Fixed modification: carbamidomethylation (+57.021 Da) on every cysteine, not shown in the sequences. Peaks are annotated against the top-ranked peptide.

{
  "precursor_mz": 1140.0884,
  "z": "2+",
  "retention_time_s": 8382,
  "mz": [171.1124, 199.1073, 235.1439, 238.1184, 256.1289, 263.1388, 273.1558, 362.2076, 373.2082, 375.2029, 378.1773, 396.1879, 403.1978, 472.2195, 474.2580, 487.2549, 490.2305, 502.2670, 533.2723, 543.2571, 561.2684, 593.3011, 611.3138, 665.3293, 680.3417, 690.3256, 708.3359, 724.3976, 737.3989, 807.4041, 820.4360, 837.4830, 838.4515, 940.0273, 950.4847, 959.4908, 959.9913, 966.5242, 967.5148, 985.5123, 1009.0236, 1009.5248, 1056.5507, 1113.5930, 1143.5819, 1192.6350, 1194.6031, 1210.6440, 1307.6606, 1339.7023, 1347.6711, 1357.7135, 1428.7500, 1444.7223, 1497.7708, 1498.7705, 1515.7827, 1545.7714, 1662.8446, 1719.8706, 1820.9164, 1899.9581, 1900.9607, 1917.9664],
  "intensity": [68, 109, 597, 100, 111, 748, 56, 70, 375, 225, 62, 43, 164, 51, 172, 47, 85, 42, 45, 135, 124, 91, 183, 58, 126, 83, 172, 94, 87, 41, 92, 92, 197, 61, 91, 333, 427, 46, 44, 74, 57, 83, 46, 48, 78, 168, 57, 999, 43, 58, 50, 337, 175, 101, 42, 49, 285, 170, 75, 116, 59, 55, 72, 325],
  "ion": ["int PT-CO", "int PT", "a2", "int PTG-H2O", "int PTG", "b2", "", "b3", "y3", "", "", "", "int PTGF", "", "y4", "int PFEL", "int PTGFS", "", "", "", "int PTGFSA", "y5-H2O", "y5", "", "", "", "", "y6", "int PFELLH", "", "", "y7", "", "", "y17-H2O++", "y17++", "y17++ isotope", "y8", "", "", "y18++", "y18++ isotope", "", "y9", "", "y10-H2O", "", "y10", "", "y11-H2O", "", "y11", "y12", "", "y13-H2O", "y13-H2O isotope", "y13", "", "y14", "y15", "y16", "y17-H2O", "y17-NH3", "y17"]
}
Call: VYVPTGFSAFPFELLHTPEK (secure, 99%)
Molecular formula: C111H159N23O29
Calculated mass: 2278.1674 Da
Error: -2.3 ppm
Matched intensity: 77%
Cleavages seen: 16 of 19
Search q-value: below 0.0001
Protein match: Epoxide hydrolase 1 (EPHX1, P07099)
Organism: Homo sapiens
Precursor neutral mass: 2278.162 Da
Residues the ladder does not order: V1-Y2, P18-K20

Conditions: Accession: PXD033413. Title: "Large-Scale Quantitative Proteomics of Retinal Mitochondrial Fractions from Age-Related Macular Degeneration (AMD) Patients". Sample species: Homo sapiens. Proteins were subjected to digestion with trypsin. Acquisition was done on Orbitrap Fusion Lumos.